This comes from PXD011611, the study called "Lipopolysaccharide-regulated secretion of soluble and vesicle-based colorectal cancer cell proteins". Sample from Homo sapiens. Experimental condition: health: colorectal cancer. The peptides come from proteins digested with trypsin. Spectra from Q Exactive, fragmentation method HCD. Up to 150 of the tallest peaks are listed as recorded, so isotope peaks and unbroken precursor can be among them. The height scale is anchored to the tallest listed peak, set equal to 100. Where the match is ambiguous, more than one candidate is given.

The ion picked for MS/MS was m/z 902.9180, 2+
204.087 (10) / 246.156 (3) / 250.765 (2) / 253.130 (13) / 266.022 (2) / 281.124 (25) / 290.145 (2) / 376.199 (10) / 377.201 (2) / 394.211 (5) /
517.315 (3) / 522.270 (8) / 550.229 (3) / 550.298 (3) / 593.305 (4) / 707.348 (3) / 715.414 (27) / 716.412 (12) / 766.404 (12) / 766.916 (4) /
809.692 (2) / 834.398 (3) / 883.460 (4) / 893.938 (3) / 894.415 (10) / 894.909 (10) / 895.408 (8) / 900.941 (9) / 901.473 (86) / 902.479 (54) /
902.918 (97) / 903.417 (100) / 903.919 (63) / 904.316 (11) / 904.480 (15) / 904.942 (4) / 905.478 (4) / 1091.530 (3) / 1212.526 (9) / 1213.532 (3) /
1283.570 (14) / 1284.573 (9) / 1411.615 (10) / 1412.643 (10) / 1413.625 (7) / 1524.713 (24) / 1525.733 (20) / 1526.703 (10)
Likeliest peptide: HE[+14.0157]LQANC[+57.0215]YEEVKDR
ID confidence: good
Molecular formula: C75H117N23O27S | Calculated mass: 1803.8210 Da | Matched intensity: 57% | Bond coverage: 8 of 13 | Protein match: Cofilin-1 (CFL1, P23528) | Location: 133-146 | Species: Homo sapiens | Observed mass: 1803.821 Da | Residues whose order the peaks leave open: C7-E10, V11-K12, D13-R14
Annotated peaks:
  253.130 a2
  281.124 b2
  290.145 y2
  376.199 b3-H2O
  377.201 b3-H2O M+1
  394.211 b3
  517.315 y4
  522.270 b4
  593.305 b5
  707.348 b6
  834.398 y13++
  894.415 parent-NH3++
  894.909 parent-NH3++ M+1
  895.408 parent-NH3++ M+2
  902.918 parent++
  903.417 parent++ M+1
  903.919 parent++ M+2
  1212.526 y9
  1213.532 y9 M+1
  1283.570 y10
  1284.573 y10 M+1
  1411.615 y11
  1524.713 y12